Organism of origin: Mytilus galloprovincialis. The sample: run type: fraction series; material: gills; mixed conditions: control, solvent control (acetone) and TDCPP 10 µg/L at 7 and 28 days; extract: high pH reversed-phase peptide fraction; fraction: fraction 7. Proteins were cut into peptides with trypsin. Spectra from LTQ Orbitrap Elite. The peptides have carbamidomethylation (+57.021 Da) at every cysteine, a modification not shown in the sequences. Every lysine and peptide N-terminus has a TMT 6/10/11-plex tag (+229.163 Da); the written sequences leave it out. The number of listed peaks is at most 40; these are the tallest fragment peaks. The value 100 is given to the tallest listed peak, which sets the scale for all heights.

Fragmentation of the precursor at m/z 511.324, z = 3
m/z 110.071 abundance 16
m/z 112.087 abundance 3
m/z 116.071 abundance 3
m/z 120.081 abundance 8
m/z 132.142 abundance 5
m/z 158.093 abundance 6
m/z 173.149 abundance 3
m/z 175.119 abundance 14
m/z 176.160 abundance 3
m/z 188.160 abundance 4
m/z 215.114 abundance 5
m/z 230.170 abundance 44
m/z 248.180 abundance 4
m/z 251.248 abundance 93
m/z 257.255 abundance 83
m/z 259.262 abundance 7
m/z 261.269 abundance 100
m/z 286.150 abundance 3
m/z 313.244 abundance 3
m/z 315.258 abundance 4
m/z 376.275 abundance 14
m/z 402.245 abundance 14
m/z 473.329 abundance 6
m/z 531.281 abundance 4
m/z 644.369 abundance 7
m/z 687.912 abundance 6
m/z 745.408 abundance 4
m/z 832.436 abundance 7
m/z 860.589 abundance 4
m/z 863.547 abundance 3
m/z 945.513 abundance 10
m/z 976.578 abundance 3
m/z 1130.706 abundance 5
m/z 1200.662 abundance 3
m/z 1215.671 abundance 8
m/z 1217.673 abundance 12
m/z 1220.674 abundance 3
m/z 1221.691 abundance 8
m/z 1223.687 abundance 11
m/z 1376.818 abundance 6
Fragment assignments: 175.119 [y1+], 402.245 [y4+], 945.513 [y9+], 644.369 [y6+], 832.436 [y8+], 158.093 [y1-NH3+], 215.114 [y2-NH3+], 1130.706 [b6+], 745.408 [y7+], 531.281 [y5+], 286.150 [y3-NH3+], 112.087 [Imm-R-NH3]
Possible identities:
* KLSTLEVAGR - 90%
Formula: C62[13C]8H124N16[15N]2O19; Intensity explained: 15%; Organism: Mytilus galloprovincialis; Order not fixed by the main ion series: V7-G9